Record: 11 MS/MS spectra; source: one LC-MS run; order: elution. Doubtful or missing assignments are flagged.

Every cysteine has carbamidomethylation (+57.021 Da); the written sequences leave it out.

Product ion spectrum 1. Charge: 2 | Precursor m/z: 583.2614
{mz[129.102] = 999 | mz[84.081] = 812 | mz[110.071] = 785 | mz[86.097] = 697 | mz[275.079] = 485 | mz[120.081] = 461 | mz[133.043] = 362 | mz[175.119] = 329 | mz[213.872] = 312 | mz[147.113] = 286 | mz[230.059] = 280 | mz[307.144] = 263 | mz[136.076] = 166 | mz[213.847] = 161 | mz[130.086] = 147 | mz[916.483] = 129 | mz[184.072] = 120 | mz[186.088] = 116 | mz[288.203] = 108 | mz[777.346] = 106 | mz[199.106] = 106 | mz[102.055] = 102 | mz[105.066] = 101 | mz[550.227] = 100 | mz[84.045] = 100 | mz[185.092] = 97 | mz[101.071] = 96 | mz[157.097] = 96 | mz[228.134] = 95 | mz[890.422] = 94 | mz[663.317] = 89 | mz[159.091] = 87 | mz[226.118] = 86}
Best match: CNININECK as its M+1 isotope, 99%
Peak assignments: 84.045 -> immonium E-H2O | 84.081 -> immonium K-NH3 | 86.097 -> immonium L/I | 102.055 -> immonium E | 129.102 -> y1-H2O | 130.086 -> y1-NH3 | 133.043 -> a1 | 147.113 -> y1 | 275.079 -> b2 | 307.144 -> y2 | 550.227 -> y4 | 663.317 -> y5 | 777.346 -> y6 | 890.422 -> y7

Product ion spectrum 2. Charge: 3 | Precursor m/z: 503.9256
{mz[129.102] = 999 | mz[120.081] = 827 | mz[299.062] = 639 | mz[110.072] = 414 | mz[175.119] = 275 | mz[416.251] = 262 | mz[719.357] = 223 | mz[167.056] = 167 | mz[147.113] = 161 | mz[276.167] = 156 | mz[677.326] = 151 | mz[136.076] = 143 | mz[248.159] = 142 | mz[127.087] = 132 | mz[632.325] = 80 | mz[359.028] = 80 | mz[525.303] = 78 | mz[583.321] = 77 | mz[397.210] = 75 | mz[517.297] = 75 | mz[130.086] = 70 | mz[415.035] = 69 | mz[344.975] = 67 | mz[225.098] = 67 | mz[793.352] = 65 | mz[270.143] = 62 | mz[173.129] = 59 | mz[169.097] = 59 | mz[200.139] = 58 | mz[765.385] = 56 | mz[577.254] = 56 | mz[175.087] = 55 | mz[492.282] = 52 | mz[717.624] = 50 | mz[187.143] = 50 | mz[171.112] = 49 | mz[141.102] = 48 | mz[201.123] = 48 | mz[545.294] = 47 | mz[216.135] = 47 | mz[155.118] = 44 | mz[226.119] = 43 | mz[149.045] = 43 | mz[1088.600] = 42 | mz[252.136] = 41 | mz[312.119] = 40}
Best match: AKFQSDLSDTPATK as its M+1 isotope, 99%
Peak assignments: 120.081 -> immonium F | 129.102 -> y1-H2O | 130.086 -> y1-NH3 | 147.113 -> y1 | 200.139 -> b2 | 248.159 -> y2 | 252.136 -> internal TPA-H2O | 270.143 -> internal TPA | 416.251 -> y4 | 517.297 -> y5 | 632.325 -> y6 | 677.326 -> b6 | 719.357 -> y7

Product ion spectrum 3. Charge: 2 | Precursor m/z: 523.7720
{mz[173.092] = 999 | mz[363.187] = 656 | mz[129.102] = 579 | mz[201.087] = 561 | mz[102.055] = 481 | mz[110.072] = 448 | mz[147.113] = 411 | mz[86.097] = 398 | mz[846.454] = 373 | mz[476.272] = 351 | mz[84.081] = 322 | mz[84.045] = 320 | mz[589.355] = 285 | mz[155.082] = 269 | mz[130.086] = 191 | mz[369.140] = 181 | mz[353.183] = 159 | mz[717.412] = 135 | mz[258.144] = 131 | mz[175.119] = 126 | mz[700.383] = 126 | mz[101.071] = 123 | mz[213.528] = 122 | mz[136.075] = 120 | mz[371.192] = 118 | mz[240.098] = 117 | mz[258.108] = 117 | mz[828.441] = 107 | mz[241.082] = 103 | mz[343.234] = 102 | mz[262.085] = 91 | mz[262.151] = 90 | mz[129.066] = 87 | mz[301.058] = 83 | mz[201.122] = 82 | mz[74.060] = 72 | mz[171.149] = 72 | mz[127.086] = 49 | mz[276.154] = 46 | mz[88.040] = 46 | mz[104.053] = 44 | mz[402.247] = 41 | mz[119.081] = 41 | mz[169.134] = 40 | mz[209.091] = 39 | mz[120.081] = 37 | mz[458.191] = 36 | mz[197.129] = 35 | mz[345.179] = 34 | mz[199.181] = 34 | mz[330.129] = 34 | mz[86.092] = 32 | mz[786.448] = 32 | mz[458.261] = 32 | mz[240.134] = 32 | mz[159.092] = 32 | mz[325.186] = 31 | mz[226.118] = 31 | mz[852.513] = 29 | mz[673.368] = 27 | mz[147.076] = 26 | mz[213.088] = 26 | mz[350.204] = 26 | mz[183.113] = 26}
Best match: AEEQLLSEK, 99%
Peak assignments: 84.045 -> immonium E-H2O | 84.081 -> immonium K-NH3 | 86.097 -> immonium L/I | 101.071 -> immonium Q | 102.055 -> immonium E | 129.102 -> y1-H2O | 130.086 -> y1-NH3 | 147.113 -> y1 | 173.092 -> a2 | 183.113 -> internal LS-H2O | 201.087 -> b2 | 201.122 -> internal LS | 240.098 -> internal EQ-H2O | 258.108 -> internal EQ | 258.144 -> y2-H2O | 276.154 -> y2 | 330.129 -> b3 | 345.179 -> y3-H2O | 350.204 -> y6-H2O^2 | 353.183 -> internal EQL-H2O | 363.187 -> y3 | 371.192 -> internal EQL | 458.191 -> b4 | 458.261 -> y4-H2O | 476.272 -> y4 | 589.355 -> y5 | 700.383 -> y6-NH3 | 717.412 -> y6 | 828.441 -> y7-H2O | 846.454 -> y7

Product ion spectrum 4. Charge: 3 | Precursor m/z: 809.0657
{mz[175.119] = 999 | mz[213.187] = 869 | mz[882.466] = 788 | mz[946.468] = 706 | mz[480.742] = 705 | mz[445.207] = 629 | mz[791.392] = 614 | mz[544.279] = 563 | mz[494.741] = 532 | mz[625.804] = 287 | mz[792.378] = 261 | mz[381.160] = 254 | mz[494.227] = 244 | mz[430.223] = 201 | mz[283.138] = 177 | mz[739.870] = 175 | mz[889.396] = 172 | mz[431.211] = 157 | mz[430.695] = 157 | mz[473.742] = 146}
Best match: KHGHYEHVVYIDPGQAVAEM[Oxidation]K as its M+1 isotope, 90%
Peak assignments: 283.138 -> internal PGQ | 445.207 -> b7^2 | 473.742 -> y9^2 | 494.227 -> y4 | 494.741 -> b8^2 | 544.279 -> b9^2 | 625.804 -> b10^2 | 739.870 -> b12^2 | 792.378 -> y7 | 882.466 -> y9-CH4SO | 889.396 -> b7 | 946.468 -> y9

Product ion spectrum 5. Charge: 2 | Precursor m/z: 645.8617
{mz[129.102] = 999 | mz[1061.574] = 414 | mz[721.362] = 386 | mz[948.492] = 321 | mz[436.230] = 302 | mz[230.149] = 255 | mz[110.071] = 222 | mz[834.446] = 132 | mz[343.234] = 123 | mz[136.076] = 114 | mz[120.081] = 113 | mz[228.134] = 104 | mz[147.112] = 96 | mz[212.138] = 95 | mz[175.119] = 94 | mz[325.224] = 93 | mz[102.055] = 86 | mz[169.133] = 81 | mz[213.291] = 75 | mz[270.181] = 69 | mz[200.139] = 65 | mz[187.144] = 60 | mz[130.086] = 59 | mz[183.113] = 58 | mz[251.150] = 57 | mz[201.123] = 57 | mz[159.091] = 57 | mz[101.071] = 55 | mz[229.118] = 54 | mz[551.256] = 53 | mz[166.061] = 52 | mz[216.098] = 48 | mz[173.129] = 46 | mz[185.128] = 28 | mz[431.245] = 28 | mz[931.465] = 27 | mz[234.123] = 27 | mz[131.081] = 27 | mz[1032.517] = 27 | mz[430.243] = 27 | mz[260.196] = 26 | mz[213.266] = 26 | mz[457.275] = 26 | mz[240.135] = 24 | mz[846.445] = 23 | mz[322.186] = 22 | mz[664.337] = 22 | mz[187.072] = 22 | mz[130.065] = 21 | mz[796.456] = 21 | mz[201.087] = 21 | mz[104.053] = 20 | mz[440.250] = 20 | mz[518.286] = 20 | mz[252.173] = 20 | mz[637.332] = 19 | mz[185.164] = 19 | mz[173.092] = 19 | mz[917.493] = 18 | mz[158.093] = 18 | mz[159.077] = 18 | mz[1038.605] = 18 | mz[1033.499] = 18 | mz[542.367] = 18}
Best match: TKINIGIN[Deamidated]GFGR, 98%
Peak assignments: 120.081 -> immonium F | 158.093 -> y1-NH3 | 175.119 -> y1 | 200.139 -> internal IN-CO | 201.123 -> internal IN[Deamidated]-CO | 212.138 -> b2-H2O | 228.134 -> internal IN | 229.118 -> internal IN[Deamidated] | 230.149 -> b2 | 325.224 -> b3-H2O | 343.234 -> b3 | 436.230 -> y4 | 440.250 -> b4-NH3 | 457.275 -> b4 | 551.256 -> y5 | 664.337 -> y6 | 721.362 -> y7 | 834.446 -> y8 | 931.465 -> y9-NH3 | 948.492 -> y9 | 1061.574 -> y10

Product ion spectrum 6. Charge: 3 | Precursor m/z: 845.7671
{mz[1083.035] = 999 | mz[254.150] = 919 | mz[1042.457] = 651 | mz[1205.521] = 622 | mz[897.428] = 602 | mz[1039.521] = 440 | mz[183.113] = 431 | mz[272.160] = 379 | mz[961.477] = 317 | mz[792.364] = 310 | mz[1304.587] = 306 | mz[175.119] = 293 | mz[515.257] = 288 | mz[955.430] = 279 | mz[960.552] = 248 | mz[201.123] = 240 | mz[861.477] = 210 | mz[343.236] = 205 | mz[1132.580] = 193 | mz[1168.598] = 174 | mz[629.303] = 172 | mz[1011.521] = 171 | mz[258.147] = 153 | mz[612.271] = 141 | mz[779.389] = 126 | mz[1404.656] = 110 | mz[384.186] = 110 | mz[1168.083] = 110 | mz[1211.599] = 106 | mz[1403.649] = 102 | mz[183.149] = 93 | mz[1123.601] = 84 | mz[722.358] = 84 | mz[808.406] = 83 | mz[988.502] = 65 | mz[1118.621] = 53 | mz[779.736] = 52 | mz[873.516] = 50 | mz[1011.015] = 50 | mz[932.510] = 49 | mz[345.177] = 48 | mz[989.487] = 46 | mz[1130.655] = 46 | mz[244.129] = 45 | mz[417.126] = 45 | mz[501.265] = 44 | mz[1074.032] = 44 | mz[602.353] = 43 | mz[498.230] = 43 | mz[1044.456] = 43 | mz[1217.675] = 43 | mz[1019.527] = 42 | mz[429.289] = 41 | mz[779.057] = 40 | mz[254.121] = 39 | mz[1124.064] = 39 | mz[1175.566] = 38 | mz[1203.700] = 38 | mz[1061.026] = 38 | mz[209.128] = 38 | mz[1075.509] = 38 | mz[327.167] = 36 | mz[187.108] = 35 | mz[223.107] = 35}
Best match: not identified

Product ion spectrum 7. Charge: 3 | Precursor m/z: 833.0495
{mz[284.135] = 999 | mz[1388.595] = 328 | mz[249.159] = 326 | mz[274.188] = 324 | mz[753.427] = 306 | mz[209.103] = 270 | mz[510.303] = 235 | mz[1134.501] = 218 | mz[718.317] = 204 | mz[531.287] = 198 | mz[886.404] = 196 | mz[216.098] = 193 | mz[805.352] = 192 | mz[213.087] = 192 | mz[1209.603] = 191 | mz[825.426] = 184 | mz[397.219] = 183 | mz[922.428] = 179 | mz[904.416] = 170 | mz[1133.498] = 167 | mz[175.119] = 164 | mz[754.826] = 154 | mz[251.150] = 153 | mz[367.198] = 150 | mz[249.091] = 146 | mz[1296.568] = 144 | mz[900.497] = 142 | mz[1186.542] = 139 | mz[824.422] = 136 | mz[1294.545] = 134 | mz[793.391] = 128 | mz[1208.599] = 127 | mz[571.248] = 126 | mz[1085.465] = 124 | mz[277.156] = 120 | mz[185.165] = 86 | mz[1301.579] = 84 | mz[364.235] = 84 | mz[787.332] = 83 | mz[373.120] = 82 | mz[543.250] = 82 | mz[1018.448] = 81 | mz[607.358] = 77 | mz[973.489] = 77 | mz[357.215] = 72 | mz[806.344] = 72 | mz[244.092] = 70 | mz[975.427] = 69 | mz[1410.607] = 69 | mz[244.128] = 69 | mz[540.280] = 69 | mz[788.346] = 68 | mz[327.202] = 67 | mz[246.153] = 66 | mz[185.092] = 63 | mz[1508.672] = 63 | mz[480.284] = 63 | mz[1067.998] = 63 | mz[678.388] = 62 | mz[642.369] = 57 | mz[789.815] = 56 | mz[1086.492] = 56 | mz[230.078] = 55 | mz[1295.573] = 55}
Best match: M[Oxidation]TLGPDAN[Deamidated]GNYVDVFDEPRDVR, 30%; M[Oxidation]TLGPDANGNYVDVFDEPRDVR as its M+1 isotope, 20%; M[Oxidation]TLGPDANGN[Deamidated]YVDVFDEPRDVR, 10%
Either deamidation, or the instrument picked a heavier isotope.
Peak assignments (best match): 175.119 -> y1 | 185.092 -> b2-CH4SO | 249.091 -> b2 | 274.188 -> y2 | 642.369 -> y5 | 1186.542 -> b12-CH4SO

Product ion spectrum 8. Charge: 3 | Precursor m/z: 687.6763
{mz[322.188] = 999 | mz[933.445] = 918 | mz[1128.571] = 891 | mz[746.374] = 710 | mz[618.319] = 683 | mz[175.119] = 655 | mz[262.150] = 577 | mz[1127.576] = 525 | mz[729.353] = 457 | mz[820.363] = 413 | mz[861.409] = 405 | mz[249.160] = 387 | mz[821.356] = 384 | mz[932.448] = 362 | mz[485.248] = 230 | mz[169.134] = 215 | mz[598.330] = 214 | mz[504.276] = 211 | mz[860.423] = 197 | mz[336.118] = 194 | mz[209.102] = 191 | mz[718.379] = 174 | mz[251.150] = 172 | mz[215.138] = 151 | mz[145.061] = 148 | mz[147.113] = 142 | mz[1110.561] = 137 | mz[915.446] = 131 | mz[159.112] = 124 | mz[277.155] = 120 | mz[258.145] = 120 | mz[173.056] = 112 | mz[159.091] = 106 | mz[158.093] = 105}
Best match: DGYYLAHIPVAN[Deamidated]QNLESR, 90%; DGYYLAHIPVANQNLESR as its M+1 isotope, 5%
Either deamidation, or the instrument picked a heavier isotope.
Peak assignments (best match): 145.061 -> a2 | 158.093 -> y1-NH3 | 173.056 -> b2 | 175.119 -> y1 | 209.102 -> internal AH | 249.160 -> internal YL-CO | 251.150 -> internal HI | 262.150 -> y2 | 277.155 -> internal YL | 322.188 -> internal LAH | 336.118 -> b3 | 485.248 -> internal YLAH | 504.276 -> y4 | 618.319 -> y5 | 729.353 -> y6-NH3 | 746.374 -> y6 | 820.363 -> b7 | 861.409 -> y7 | 915.446 -> b8-H2O | 932.448 -> y8 | 933.445 -> b8 | 1110.561 -> y10-H2O | 1128.571 -> y10

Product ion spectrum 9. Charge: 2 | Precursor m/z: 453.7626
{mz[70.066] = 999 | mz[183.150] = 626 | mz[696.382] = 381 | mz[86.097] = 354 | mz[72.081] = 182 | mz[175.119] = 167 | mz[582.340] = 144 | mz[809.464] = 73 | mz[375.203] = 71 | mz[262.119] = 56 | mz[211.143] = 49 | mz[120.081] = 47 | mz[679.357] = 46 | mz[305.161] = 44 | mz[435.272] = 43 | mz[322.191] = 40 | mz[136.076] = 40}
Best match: PINFIFR, 99%
Peak assignments: 70.066 -> immonium P | 86.097 -> immonium L/I | 120.081 -> immonium F | 175.119 -> y1 | 183.150 -> a2 | 211.143 -> b2 | 262.119 -> internal NF | 305.161 -> y2-NH3 | 322.191 -> y2 | 375.203 -> internal INF | 435.272 -> y3 | 582.340 -> y4 | 679.357 -> y5-NH3 | 696.382 -> y5 | 809.464 -> y6

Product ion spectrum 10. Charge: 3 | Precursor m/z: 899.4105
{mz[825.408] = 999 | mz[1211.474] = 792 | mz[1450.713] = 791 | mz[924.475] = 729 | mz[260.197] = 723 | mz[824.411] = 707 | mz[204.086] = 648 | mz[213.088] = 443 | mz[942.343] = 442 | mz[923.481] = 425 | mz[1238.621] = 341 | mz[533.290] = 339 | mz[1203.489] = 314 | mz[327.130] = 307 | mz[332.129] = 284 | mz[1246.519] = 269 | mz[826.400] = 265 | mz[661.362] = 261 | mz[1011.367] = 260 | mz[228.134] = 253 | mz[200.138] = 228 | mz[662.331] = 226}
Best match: QDGGGEHMFSVTPDN[Deamidated]SLVYQSADLK, 75%; QDGGGEHMFSVTPDNSLVYQ[Deamidated]SADLK, 15%
The peaks do not settle the modification site.
Peak assignments (best match): 213.088 -> internal PD | 260.197 -> y2 | 332.129 -> b7-H2O^2 | 533.290 -> y5 | 661.362 -> y6 | 824.411 -> y7 | 923.481 -> y8 | 942.343 -> b9-NH3 | 1238.621 -> y11 | 1246.519 -> b12 | 1450.713 -> y13

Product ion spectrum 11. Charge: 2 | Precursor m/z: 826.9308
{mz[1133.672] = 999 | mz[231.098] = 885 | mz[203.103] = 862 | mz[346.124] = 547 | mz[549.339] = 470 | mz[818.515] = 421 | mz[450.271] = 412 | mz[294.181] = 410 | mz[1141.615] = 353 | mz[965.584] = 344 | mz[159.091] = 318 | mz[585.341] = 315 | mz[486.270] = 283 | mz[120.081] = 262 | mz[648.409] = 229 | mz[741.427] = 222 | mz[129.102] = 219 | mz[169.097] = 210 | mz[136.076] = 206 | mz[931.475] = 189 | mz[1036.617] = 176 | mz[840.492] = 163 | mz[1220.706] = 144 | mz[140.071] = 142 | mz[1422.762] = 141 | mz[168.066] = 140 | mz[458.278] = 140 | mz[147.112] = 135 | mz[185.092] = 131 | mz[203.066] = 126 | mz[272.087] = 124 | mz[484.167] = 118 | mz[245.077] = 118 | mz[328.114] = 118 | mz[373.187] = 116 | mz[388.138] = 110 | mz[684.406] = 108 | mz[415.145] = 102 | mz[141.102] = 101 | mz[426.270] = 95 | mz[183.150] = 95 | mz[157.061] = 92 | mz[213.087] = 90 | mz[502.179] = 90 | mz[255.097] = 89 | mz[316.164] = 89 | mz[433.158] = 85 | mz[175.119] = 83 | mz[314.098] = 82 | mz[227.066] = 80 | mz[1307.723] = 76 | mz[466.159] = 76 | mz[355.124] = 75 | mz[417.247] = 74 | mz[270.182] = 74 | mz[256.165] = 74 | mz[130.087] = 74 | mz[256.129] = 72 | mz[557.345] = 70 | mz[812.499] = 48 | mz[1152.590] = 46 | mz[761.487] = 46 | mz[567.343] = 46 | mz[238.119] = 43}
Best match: TEDSSPAFGLVVGVFK, 75%
Peak assignments: 120.081 -> immonium F | 129.102 -> y1-H2O | 130.087 -> y1-NH3 | 141.102 -> internal PA-CO | 147.112 -> y1 | 169.097 -> internal PA | 185.092 -> internal SP | 203.066 -> internal DS | 203.103 -> a2 | 213.087 -> b2-H2O | 227.066 -> internal ED-H2O | 231.098 -> b2 | 238.119 -> internal SPA-H2O | 245.077 -> internal ED | 256.129 -> internal SPA | 256.165 -> internal VVG | 270.182 -> internal GLV | 294.181 -> y2 | 316.164 -> internal PAF | 328.114 -> b3-H2O | 346.124 -> b3 | 373.187 -> internal PAFG | 415.145 -> b4-H2O | 417.247 -> internal FGLV | 433.158 -> b4 | 450.271 -> y4 | 486.270 -> internal PAFGL | 502.179 -> b5-H2O | 549.339 -> y5 | 567.343 -> y11^2 | 585.341 -> internal PAFGLV | 648.409 -> y6 | 761.487 -> y7 | 818.515 -> y8 | 965.584 -> y9 | 1036.617 -> y10 | 1133.672 -> y11 | 1220.706 -> y12 | 1307.723 -> y13 | 1422.762 -> y14

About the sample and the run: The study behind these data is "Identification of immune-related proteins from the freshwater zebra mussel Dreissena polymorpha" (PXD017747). Origin (species): Dreissena polymorpha. Hemolymph centrifuged into hemocytes (Tri-reagent extraction) and plasma (acetone precipitation); short SDS-PAGE migration, single band, trypsin digestion; nanoLC C18 90 min gradient, Q Exactive HF data-dependent Top20, spectral counting. Proteins were cut into peptides with trypsin. The data come from Q Exactive HF.